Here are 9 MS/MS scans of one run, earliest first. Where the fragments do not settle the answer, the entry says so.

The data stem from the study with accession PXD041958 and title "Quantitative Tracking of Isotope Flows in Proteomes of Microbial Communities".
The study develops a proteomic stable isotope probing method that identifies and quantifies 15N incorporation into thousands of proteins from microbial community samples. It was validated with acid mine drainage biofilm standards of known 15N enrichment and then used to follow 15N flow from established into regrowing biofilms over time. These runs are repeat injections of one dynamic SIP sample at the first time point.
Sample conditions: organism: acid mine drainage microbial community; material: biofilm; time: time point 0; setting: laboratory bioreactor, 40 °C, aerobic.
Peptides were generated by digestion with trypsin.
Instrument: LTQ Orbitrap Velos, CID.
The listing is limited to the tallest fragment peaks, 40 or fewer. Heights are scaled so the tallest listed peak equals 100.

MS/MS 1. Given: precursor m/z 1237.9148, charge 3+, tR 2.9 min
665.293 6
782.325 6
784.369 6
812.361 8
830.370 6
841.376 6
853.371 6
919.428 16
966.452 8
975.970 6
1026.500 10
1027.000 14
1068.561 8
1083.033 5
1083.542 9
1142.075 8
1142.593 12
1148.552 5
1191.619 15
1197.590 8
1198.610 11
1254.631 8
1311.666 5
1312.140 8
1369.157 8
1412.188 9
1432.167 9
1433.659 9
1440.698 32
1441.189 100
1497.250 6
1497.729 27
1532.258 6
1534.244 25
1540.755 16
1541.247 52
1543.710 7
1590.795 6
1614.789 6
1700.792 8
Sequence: YFDGFSIGSN(+0.98)DLTQLTLGVDRDSEILAESFDER isolated at M+1
Reliability: 0.45
Lower-ranked matches: YFDGFSIGSNDLTQ(+0.98)LTLGVDRDSEILAESFDER isolated at M+1 0.45
Explained peaks for the first candidate:
782.325  y6+
812.361  b7-H2O+
830.370  b7+
841.376  y14++
853.371  y7+
919.428  y16++
966.452  y8+
975.970  y17++
1026.500  y18++
1027.000  y18++ isotope
1083.033  y19++
1083.542  y19++ isotope
1197.590  y21++
1369.157  y24++
1432.167  y26-H2O++
1441.189  y26++
1497.729  y27++
1532.258  y28-H2O++
1541.247  y28++
1614.789  y29++
1700.792  y31++

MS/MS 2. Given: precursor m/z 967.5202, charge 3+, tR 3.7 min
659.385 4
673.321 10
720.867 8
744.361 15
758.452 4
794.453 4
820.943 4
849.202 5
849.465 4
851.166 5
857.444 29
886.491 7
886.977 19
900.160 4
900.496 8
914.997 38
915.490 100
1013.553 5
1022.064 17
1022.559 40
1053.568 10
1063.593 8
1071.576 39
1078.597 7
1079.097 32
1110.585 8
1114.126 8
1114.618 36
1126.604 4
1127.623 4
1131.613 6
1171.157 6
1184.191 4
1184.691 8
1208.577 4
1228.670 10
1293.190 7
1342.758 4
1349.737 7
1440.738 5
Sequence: AMLEDIAILTGGQ(+0.98)MIAEDLGLKLENLK
Reliability: 0.75
Lower-ranked matches: -
Explained peaks:
673.321  b6+
744.361  b7+
849.465  y15-H2O++
857.444  b8+
886.977  y16++
900.160  y25+++
900.496  y25+++ isotope
915.490  y17++
1013.553  y19-H2O++
1022.559  y19++
1053.568  b10-H2O+
1071.576  b10+
1079.097  y20++
1110.585  b11-H2O+
1114.618  y21++
1171.157  y22++
1228.670  y23++
1293.190  y24++
1342.758  y12+
1349.737  y25++

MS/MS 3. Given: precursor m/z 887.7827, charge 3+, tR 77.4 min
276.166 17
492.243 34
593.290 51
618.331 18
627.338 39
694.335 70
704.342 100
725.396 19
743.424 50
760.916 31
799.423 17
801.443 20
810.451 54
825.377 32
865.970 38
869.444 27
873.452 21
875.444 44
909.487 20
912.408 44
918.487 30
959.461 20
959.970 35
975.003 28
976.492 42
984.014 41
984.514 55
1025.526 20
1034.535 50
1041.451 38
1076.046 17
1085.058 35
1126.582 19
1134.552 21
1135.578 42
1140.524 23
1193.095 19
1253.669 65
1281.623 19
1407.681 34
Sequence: RIMVGSVPIGDGAPVAVQ(+0.98)SMTTTDTR isolated at M+1
Reliability: 0.90
Lower-ranked matches: -
Explained peaks:
276.166  y2+
492.243  y4+
593.290  y5+
618.331  b13-H2O++
627.338  b13++
694.335  y6+
704.342  y13++
725.396  b15++
743.424  b7+
760.916  b16++
801.443  b17-H2O++
810.451  b17++
825.377  y7+
865.970  b18-H2O++
909.487  b19-H2O++
912.408  y8+
918.487  b19++
959.461  y19++
959.970  y19++ isotope
975.003  b20-H2O++
984.014  b20++
984.514  b20++ isotope
1025.526  b21-H2O++
1034.535  b21++
1041.451  y9+
1076.046  b22-H2O++
1085.058  b22++
1126.582  b23-H2O++
1135.578  b23++
1140.524  y10+
1193.095  b24++
1253.669  b13+
1407.681  y13+

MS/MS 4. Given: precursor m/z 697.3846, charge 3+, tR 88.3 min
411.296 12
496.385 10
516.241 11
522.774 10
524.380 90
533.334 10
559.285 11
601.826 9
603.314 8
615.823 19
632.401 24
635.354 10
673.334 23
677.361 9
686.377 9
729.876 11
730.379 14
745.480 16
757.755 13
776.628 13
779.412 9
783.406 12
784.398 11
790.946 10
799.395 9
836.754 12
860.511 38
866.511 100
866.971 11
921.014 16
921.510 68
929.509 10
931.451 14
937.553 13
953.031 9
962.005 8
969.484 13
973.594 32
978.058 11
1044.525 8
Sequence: SVMEKN(+0.98)KEAVIDIVTVVSK
Reliability: 0.75
Lower-ranked matches: -
Explained peaks:
533.334  y5+
559.285  b10++
615.823  b11++
632.401  y6+
635.354  y17+++
673.334  b12++
729.876  b13++
730.379  b13++ isotope
745.480  y7+
779.412  b14++
860.511  y8+
973.594  y9+

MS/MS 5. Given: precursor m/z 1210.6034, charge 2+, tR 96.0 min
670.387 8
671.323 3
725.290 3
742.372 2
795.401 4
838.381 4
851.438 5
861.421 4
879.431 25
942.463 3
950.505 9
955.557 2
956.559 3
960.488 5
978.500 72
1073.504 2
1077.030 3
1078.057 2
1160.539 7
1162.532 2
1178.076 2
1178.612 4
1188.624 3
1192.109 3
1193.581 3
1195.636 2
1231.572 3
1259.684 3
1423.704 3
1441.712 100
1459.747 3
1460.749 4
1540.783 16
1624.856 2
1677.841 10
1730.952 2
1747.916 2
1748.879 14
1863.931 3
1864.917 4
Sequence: SGAQVIDAHVPLASMFGYATDLR isolated at M+1
Reliability: 0.90
Lower-ranked matches: -
Explained peaks:
742.372  b8+
795.401  y7+
851.438  a9+
861.421  b9-H2O+
879.431  b9+
942.463  y8+
950.505  a10+
960.488  b10-H2O+
978.500  b10+
1073.504  y9+
1160.539  y10+
1188.624  b12+
1231.572  y11+
1259.684  b13+
1423.704  y13-H2O+
1441.712  y13+
1459.747  b15-H2O+
1460.749  b15-H2O+ isotope
1540.783  y14+
1677.841  y15+
1748.879  y16+

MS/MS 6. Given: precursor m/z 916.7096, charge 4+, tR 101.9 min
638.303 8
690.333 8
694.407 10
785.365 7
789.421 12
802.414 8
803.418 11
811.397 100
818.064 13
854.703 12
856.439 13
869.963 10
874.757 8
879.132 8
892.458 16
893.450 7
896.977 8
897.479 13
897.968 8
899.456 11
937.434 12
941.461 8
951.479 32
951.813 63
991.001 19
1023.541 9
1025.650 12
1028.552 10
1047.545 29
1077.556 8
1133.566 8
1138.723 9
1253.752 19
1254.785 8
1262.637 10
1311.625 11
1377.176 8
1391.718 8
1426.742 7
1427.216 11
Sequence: no reliable match

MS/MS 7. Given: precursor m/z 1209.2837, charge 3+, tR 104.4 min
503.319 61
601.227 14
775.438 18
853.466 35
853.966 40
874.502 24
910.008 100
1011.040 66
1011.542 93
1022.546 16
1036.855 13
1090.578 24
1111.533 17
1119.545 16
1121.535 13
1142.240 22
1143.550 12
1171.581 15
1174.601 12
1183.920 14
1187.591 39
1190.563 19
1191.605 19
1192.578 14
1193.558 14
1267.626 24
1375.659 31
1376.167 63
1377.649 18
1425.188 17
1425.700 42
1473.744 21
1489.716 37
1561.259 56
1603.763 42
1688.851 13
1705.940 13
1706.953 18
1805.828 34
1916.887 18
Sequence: LSLGFKQ(+0.98)VSEDPWDSDIPSRFPVGSFLDGVVTK isolated at M+2
Reliability: 0.90
Lower-ranked matches: -
Explained peaks:
503.319  y5+
601.227  int(PWDSD)
775.438  b7+
853.466  y16++
853.966  y16++ isotope
874.502  b8+
910.008  y17++
1011.040  y19++
1011.542  y19++ isotope
1022.546  y10+
1090.578  b10+
1121.535  b20-NH3++
1187.591  b11-H2O+
1267.626  y23++
1375.659  y25++
1376.167  y25++ isotope
1425.188  y26++
1425.700  y26++ isotope
1489.716  y27++
1561.259  b28++
1603.763  b14+
1688.851  b31++
1705.940  y16+
1706.953  y16+ isotope
1805.828  b16+

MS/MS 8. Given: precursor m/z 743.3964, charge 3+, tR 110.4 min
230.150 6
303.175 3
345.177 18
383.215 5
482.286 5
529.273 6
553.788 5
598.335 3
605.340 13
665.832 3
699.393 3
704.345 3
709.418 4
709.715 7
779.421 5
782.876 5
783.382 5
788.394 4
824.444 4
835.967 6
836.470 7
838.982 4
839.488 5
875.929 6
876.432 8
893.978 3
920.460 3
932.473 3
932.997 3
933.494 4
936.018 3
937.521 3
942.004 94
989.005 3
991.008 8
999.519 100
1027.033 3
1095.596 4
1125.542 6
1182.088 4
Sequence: TKDPDISYIVSALDNLVAHR isolated at M+1
Reliability: 0.99
Lower-ranked matches: -
Explained peaks:
230.150  b2+
345.177  b3+
383.215  y3+
482.286  y4+
709.418  y6+
779.421  y14++
824.444  y7+
835.967  y15++
836.470  y15++ isotope
932.997  y17-H2O++
933.494  y17-NH3++
937.521  y8+
942.004  y17++
991.008  y18-NH3++
999.519  y18++
1027.033  b19++
1095.596  y10+

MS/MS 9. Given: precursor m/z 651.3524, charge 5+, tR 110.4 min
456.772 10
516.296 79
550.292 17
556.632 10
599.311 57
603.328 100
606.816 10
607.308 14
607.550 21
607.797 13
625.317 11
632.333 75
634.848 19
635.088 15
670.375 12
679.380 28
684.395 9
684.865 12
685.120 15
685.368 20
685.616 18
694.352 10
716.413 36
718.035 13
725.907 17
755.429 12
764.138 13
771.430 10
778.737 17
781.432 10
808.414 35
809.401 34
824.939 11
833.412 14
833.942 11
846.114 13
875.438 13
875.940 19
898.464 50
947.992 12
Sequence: AVADRAPLKGQELTSEEVADATVALLSPLMR isolated at M+1
Reliability: 0.90
Lower-ranked matches: -
Explained peaks:
516.296  y4+
599.311  b17+++
603.328  y5+
632.333  b18+++
670.375  y13-H2O++
679.380  y13++
694.352  b20+++
716.413  y6+
718.035  b21+++
725.907  b14++
808.414  b24+++
824.939  b16-H2O++
833.942  b16++
846.114  b25+++
898.464  b17++
947.992  b18++